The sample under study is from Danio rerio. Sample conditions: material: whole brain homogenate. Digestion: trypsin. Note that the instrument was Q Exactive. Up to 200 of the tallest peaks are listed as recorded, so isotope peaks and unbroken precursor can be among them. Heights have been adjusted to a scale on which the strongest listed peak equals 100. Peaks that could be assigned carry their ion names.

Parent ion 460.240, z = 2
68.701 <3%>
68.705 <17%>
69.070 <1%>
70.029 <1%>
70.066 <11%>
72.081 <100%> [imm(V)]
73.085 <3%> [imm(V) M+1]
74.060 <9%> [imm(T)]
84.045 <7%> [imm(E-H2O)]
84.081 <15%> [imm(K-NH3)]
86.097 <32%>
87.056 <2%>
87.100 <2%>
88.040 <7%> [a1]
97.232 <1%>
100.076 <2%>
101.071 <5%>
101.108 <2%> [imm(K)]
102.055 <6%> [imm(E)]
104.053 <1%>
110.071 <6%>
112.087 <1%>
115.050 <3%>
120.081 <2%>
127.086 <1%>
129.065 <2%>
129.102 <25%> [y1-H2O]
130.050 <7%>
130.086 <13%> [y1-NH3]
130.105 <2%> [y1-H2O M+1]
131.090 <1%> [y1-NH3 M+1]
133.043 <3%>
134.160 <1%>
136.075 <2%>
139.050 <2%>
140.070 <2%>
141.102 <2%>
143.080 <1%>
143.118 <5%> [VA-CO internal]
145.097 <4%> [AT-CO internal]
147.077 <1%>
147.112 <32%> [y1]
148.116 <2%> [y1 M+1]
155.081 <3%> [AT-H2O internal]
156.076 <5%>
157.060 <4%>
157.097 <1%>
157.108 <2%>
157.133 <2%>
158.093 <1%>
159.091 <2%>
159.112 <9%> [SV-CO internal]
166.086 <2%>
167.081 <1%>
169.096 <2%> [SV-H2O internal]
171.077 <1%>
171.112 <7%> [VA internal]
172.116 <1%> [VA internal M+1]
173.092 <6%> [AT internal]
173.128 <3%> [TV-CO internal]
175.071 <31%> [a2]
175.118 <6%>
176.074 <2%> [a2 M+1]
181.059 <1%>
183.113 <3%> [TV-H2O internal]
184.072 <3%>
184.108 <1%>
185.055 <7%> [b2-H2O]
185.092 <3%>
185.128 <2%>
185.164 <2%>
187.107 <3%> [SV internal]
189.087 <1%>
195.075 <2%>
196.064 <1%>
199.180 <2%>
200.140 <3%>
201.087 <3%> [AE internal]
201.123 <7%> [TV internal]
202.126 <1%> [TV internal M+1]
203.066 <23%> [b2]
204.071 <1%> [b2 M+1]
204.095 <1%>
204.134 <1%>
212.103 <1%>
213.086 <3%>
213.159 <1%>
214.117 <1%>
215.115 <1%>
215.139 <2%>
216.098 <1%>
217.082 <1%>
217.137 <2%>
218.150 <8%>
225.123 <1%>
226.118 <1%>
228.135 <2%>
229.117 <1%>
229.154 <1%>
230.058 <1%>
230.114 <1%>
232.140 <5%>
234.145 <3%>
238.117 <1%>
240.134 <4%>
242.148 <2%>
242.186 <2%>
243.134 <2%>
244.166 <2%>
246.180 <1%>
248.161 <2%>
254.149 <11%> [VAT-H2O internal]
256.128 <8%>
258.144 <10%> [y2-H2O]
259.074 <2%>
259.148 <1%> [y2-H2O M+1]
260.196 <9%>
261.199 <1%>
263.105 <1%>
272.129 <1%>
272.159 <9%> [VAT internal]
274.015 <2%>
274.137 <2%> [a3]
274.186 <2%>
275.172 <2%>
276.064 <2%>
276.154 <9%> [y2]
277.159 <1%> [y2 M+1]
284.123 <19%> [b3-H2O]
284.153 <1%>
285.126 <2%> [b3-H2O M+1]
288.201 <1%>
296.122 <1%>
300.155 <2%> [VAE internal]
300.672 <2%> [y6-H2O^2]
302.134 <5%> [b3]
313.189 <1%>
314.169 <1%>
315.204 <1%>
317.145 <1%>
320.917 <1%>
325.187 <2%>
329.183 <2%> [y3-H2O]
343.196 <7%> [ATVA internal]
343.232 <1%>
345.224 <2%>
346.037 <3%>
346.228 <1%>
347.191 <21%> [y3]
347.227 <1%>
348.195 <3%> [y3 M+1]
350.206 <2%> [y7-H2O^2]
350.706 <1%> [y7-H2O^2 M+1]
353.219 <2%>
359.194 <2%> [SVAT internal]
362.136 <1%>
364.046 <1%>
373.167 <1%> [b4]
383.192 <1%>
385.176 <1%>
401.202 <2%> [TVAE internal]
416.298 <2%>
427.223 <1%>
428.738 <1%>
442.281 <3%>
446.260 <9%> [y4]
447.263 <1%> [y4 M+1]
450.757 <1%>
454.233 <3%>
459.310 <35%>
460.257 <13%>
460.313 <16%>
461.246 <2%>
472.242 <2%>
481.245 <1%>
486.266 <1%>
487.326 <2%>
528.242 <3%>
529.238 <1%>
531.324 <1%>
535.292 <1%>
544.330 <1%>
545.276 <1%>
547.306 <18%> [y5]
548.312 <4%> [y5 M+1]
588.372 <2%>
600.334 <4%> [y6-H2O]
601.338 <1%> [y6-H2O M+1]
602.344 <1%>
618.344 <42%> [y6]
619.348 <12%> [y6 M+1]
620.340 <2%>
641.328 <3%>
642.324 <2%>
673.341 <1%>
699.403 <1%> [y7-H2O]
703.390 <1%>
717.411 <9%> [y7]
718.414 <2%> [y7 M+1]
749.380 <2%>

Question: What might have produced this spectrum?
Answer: DSVATVAEK
Est. probability: 0.99
Also possible: n/a

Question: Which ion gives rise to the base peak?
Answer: m/z 72.081 is labelled imm(V), which refers to the immonium ion of valine.